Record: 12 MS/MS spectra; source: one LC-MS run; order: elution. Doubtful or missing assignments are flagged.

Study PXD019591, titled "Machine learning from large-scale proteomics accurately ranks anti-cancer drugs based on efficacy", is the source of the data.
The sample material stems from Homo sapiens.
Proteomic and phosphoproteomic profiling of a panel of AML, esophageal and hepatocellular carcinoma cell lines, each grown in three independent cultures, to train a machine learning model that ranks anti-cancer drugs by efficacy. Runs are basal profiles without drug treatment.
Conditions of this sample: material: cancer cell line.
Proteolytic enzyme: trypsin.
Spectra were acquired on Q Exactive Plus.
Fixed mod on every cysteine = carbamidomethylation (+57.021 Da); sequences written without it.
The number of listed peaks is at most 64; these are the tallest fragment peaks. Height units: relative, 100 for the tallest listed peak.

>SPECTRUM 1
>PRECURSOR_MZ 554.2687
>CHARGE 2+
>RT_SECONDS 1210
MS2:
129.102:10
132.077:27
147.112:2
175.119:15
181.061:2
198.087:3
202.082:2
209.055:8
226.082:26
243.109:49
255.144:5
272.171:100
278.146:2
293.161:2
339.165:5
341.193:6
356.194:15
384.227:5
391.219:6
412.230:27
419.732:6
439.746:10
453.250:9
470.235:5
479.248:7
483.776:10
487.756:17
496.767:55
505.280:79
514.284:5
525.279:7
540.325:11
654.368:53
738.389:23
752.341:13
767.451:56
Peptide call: NQINKAS(ph)PR
Confidence in the match: secure, 99%
Matched intensity: 72%
Backbone bonds with an ion: 5 of 8
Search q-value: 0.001
Protein match: Translocon-associated protein subunit alpha (SSR1, P43307)
Observed mass: 1106.523 Da
Stretches of unproven order: N1-Q2, K5-S7
Interpreted peaks:
* 272.17 = y2
* 505.28 = p-98^2
* 767.45 = y7-98
* 654.37 = y6-98
* 243.11 = b2
* 412.23 = y4-98
* 226.08 = b2-17
* 738.39 = b7-98
* 356.19 = b3
* 175.12 = y1
* 752.34 = y6
* 540.33 = y5-98
* 341.19 = y3-98
* 255.14 = y2-17
* 470.24 = b4
* 384.23 = y7-98^2
* 339.17 = b3-17

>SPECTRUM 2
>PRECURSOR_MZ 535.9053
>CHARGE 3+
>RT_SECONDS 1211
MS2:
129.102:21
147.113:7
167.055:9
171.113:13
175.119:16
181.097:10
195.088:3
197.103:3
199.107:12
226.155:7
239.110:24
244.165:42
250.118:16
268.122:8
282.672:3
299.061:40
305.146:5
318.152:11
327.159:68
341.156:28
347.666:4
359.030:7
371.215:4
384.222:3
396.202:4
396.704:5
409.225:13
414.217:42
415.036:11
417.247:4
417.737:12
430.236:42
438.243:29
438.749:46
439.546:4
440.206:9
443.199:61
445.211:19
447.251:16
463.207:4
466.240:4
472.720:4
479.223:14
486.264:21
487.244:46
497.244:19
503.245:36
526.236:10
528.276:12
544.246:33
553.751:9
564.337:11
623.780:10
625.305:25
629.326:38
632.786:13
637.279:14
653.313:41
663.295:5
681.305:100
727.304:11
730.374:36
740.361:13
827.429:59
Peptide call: GRNDTHPTTGSAS(ph)PK
Confidence in the match: uncertain, 60%
Alternatives: GRNDTHPTTGS(ph)ASPK [outside chance, 35%]
The peaks do not settle the modification site.
Protein match: Myeloid cell surface antigen CD33 (CD33, P20138)
Observed mass: 1604.694 Da
Interpreted peaks (best match):
* 681.31 = b6
* 443.20 = b4
* 827.43 = y9-98
* 414.22 = y9-98^2
* 244.17 = y2
* 653.31 = a6
* 629.33 = y7-98
* 730.37 = y8-98
* 503.25 = p-98^3
* 544.25 = b5
* 341.16 = b6^2
* 129.10 = y1-18
* 632.79 = b13-98^2
* 171.11 = int. PT-28
* 528.28 = y6-98
* 199.11 = int. PT
* 727.30 = y7
* 181.10 = int. PT-18
* 526.24 = b5-18
* 440.21 = b8^2
* 553.75 = b11-18^2
* 147.11 = y1
* 226.16 = y2-18
* 663.30 = b6-18
* 463.21 = y9^2
* 384.22 = y4-98
* 197.10 = b2-17

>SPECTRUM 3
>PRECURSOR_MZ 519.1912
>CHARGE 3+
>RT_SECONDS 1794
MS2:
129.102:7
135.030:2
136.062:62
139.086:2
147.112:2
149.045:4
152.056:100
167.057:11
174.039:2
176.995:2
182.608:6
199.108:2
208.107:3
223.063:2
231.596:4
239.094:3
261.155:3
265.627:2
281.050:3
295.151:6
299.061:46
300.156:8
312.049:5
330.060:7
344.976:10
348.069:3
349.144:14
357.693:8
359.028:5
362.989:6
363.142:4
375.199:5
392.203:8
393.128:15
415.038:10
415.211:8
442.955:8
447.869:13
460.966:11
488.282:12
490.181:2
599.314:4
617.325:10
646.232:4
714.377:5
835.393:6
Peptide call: S(ph)RS(ph)PSS(ph)PELNNK
Confidence in the match: probable, 90%
Alternatives: S(ph)RS(ph)PS(ph)SPELNNK [outside chance, 5%]
The peaks do not settle the modification site.
Matched intensity: 17%
Backbone bonds with an ion: 6 of 11
Protein match: Serine/arginine repetitive matrix protein 2 (SRRM2, Q9UQ35)
Observed mass: 1554.552 Da
Stretches of unproven order: S1-S6
Interpreted peaks (best match):
* 393.13 = b3-98
* 488.28 = y4
* 617.33 = y5
* 392.20 = y7-98^2
* 357.69 = y6^2
* 129.10 = y1-18
* 714.38 = y6
* 375.20 = y3
* 599.31 = y5-18
* 261.16 = y2
* 490.18 = b4-98
* 147.11 = y1

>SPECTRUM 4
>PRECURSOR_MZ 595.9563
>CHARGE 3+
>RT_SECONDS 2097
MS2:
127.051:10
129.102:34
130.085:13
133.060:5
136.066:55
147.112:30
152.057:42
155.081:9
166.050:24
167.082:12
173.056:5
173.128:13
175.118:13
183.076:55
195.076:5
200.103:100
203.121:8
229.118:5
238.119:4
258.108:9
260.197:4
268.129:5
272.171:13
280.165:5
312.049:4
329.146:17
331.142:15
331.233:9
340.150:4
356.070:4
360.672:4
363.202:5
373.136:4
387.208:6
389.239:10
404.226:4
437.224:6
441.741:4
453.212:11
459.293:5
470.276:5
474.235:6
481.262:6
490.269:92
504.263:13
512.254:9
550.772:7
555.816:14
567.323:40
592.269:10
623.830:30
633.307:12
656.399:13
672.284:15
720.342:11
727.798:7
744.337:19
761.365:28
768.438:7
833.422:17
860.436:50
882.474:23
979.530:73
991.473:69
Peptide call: AQELS(ph)PTPGGTAHQALK
Confidence in the match: probable, 85%
Alternatives: AQELSPT(ph)PGGTAHQALK [outside chance, 15%]
The peaks do not settle the modification site.
Matched intensity: 45%
Backbone bonds with an ion: 9 of 16
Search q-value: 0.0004
Protein match: Centrosomal protein of 131 kDa (CEP131, Q9UPN4)
Observed mass: 1784.847 Da
Stretches of unproven order: A1-Q2, L4-T7, T11-H13
Interpreted peaks (best match):
* 200.10 = b2
* 490.27 = y10^2
* 979.53 = y10
* 183.08 = b2-17
* 129.10 = y1-18
* 623.83 = y13-98^2
* 147.11 = y1
* 882.47 = y9
* 329.15 = b3
* 130.09 = y1-17
* 155.08 = int. PG
* 331.23 = y3
* 258.11 = int. QE
* 768.44 = y7
* 481.26 = y10-18^2
* 459.29 = y4
* 404.23 = y8-18^2
* 441.74 = y9^2
* 260.20 = y2

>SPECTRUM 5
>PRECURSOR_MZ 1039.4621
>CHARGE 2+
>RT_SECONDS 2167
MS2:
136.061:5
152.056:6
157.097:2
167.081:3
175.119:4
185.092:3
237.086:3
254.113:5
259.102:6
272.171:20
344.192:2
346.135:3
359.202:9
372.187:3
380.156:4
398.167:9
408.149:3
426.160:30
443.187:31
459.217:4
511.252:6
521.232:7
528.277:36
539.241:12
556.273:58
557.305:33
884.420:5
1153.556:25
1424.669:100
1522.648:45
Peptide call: PSSGNIPSSPTASGGGS(ph)PTSPR
Confidence in the match: favoured, 70%
Alternatives: PSSGNIPSSPTAS(ph)GGGSPTSPR [outside chance, 15%]; anything else [outside chance, 15%]
The peaks do not settle the modification site.
Protein match: Bridging integrator 2 (BIN2, Q9UBW5)
Observed mass: 2076.910 Da
Interpreted peaks (best match):
* 1424.67 = y16-98
* 556.27 = b6
* 1522.65 = y16
* 528.28 = a6
* 557.31 = y5
* 443.19 = b5
* 426.16 = b5-17
* 1153.56 = y13-98
* 272.17 = y2
* 539.24 = b6-17
* 359.20 = y3
* 259.10 = int. SGN
* 884.42 = y10-98
* 254.11 = b3-18
* 175.12 = y1
* 346.14 = int. SSGN
* 372.19 = int. SGNI
* 185.09 = b2
* 167.08 = b2-18
* 157.10 = a2

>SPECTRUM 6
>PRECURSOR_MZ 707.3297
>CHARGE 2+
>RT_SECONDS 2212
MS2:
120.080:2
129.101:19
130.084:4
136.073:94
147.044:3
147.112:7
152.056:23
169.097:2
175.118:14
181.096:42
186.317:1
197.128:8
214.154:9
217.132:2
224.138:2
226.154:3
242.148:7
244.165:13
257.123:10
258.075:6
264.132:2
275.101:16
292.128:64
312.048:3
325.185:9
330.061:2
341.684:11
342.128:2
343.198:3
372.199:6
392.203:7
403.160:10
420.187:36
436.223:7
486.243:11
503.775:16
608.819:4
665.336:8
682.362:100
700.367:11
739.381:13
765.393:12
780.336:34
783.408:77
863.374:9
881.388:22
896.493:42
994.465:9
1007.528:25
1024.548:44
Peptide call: YQQITPVNQS(ph)R
Confidence in the match: secure, 99%
Matched intensity: 73%
Backbone bonds with an ion: 5 of 10
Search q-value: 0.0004
Protein match: Mitogen-activated protein kinase kinase kinase 20 (MAP3K20, Q9NYL2)
Observed mass: 1412.645 Da
Stretches of unproven order: Y1-Q2, P6-S10
Interpreted peaks:
* 682.36 = y6-98
* 136.07 = imm(Y)
* 783.41 = y7-98
* 292.13 = b2
* 1024.55 = y9-98
* 896.49 = y8-98
* 420.19 = b3
* 780.34 = y6
* 881.39 = y7
* 275.10 = b2-17
* 175.12 = y1
* 486.24 = y4-98
* 341.68 = y6-98^2
* 403.16 = b3-17
* 257.12 = int. QQ
* 994.47 = y8
* 325.19 = int. QIT-18
* 214.15 = int. QI-28
* 863.37 = y7-18
* 197.13 = int. PV
* 242.15 = int. QI
* 372.20 = y3-98
* 343.20 = int. QIT
* 264.13 = a2

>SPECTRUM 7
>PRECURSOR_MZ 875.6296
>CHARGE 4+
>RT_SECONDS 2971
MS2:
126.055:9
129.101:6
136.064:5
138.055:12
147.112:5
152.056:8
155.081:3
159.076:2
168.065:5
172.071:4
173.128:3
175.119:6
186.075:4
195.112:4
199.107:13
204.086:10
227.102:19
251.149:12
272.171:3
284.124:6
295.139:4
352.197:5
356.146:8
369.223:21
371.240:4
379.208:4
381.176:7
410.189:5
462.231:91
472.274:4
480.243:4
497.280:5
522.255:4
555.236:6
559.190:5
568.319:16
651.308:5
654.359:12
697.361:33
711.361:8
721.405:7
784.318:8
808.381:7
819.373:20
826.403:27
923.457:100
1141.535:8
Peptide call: GTEPS(ph)PGGT(ph)PQPSRPVS(ph)PAGPPEGVPEEAQPPR
Confidence in the match: uncertain, 45%
Alternatives: GTEPS(ph)PGGTPQPS(ph)RPVS(ph)PAGPPEGVPEEAQPPR [outside chance, 25%]; GTEPS(ph)PGGT(ph)PQPS(ph)RPVSPAGPPEGVPEEAQPPR [outside chance, 10%]; anything else [outside chance, 20%]
The peaks do not settle the modification site.
Observed mass: 3498.489 Da
Interpreted peaks (best match):
* 923.46 = y8
* 462.23 = y8^2
* 697.36 = y6
* 826.40 = y7
* 369.22 = y3
* 227.10 = int. EP
* 568.32 = y5
* 199.11 = int. EP-28
* 356.15 = int. PEE
* 381.18 = int. GPPE
* 555.24 = int. PEEAQ
* 284.12 = int. PEG
* 175.12 = y1
* 497.28 = y4
* 352.20 = y3-17
* 195.11 = int. PP
* 480.24 = int. PPEGV
* 155.08 = int. PG
* 272.17 = y2
* 159.08 = b2

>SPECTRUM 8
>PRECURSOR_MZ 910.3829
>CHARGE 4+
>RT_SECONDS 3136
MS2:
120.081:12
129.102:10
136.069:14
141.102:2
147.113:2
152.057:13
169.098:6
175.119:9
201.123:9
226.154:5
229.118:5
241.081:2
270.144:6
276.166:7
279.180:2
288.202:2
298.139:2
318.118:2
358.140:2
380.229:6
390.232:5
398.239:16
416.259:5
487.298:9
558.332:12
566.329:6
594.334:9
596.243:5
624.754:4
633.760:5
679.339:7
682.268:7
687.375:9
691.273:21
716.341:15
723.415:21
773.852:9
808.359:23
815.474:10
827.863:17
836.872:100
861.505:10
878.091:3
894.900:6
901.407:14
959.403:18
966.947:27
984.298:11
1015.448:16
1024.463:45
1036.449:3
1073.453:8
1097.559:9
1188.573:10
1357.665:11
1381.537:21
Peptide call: QGSGSS(ph)QPMEVQEGYGFGSGDDPYSSAEPHVSGVK isolated at M+1
Confidence in the match: outside chance, 15%
Alternatives: QGSGSSQPMEVQEGY(ph)GFGSGDDPYSSAEPHVSGVK isolated at M+1 [outside chance, 15%]; QGSGS(ph)SQPMEVQEGYGFGSGDDPYSSAEPHVSGVK isolated at M+1 [outside chance, 15%]; QGS(ph)GSSQPMEVQEGYGFGSGDDPYSSAEPHVSGVK isolated at M+1 [outside chance, 10%]; anything else [uncertain, 45%]
The peaks do not settle the modification site.
Observed mass: 3637.502 Da (M+1 peak)
Interpreted peaks (best match):
* 723.42 = y7
* 120.08 = imm(F)
* 1357.67 = y13
* 129.10 = y1-18
* 1097.56 = y11
* 679.34 = y13^2
* 894.90 = y18^2
* 390.23 = y4
* 147.11 = y1

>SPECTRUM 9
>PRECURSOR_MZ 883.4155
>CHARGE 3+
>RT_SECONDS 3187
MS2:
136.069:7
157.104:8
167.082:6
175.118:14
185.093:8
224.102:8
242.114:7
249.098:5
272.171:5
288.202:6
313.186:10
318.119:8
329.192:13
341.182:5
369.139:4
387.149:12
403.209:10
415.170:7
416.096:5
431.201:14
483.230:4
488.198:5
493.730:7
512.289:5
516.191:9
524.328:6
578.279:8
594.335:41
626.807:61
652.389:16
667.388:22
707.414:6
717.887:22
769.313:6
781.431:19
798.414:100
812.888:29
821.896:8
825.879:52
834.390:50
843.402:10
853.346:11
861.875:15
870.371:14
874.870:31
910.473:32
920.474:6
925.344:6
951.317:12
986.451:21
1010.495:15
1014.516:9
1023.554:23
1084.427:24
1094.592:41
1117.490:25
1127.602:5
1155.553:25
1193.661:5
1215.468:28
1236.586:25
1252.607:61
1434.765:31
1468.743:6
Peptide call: unknown
Observed mass: 2647.225 Da

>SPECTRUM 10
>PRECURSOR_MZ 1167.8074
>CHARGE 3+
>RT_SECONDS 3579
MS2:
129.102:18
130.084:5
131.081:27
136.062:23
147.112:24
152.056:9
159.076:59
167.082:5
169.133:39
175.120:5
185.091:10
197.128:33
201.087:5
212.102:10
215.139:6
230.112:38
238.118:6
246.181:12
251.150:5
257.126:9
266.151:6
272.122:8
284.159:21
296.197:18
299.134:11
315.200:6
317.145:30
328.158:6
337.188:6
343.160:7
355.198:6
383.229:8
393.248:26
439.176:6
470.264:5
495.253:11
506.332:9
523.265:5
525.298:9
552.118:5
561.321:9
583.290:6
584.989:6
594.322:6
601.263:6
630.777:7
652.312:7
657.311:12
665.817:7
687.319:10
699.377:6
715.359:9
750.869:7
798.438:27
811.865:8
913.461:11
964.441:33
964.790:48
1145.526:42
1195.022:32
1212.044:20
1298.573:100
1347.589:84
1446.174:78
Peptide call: none found
Observed mass: 3500.400 Da

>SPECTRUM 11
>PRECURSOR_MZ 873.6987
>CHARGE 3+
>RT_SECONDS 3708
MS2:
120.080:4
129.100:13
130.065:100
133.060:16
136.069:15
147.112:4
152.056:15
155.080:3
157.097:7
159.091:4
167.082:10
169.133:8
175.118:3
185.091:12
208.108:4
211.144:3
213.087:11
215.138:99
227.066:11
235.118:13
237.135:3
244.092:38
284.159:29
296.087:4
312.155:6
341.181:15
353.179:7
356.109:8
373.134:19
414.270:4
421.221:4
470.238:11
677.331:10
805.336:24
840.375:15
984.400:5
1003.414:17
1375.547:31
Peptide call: DQEPDVHYDFEPHVSANAWS(ph)PV
Confidence in the match: probable, 85%
Alternatives: anything else [outside chance, 15%]
Matched intensity: 55%
Backbone bonds with an ion: 6 of 21
Protein match: Rho GTPase-activating protein 45 (ARHGAP45, Q92619)
Observed mass: 2618.074 Da
Stretches of unproven order: D1-Q2, P4-Y8, D9-E11, P12-H13, V14-S20, P21-V22
Interpreted peaks:
* 215.14 = y2
* 244.09 = b2
* 1375.55 = b11
* 284.16 = y3-98
* 805.34 = b13^2
* 373.13 = b3
* 235.12 = int. PH
* 185.09 = int. PD-28
* 227.07 = b2-17
* 470.24 = y4-98
* 213.09 = int. PD
* 356.11 = b3-17
* 312.16 = int. PDV
* 984.40 = b8
* 120.08 = imm(F)
* 421.22 = int. PHVS
* 159.09 = imm(W)
* 237.14 = int. VH

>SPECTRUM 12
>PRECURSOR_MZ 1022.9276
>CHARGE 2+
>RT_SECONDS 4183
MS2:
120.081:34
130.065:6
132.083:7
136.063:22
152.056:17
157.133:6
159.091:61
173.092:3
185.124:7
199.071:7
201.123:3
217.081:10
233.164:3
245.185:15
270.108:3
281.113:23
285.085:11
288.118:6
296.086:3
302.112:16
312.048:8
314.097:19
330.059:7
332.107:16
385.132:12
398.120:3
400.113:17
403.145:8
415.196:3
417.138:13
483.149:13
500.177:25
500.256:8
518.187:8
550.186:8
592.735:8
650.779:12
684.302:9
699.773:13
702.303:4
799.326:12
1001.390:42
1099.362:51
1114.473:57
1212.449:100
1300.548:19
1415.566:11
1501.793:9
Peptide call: RGTGQS(ph)DDSDIWDDTALI
Confidence in the match: favoured, 75%
Alternatives: RGTGQSDDS(ph)DIWDDTALI [outside chance, 10%]
The peaks do not settle the modification site.
Protein match: Survival motor neuron protein (SMN1, Q16637)
Observed mass: 2043.841 Da
Interpreted peaks (best match):
* 1212.45 = b11
* 159.09 = imm(W)
* 1114.47 = b11-98
* 1099.36 = b10
* 1001.39 = b10-98
* 1300.55 = b12-98
* 314.10 = int. DDT-18
* 332.11 = int. DDT
* 302.11 = int. WD
* 245.19 = y2
* 417.14 = int. WDD
* 699.77 = b12^2
* 799.33 = b8-98
* 650.78 = b12-98^2
* 1415.57 = b13-98
* 217.08 = int. DT
* 684.30 = b7-98
* 403.15 = int. DDTA
* 500.26 = b5
* 518.19 = int. WDDT
* 550.19 = b10^2
* 199.07 = int. DT-18
* 288.12 = int. DTA
* 270.11 = int. DTA-18
* 173.09 = int. TA
* 415.20 = int. DIW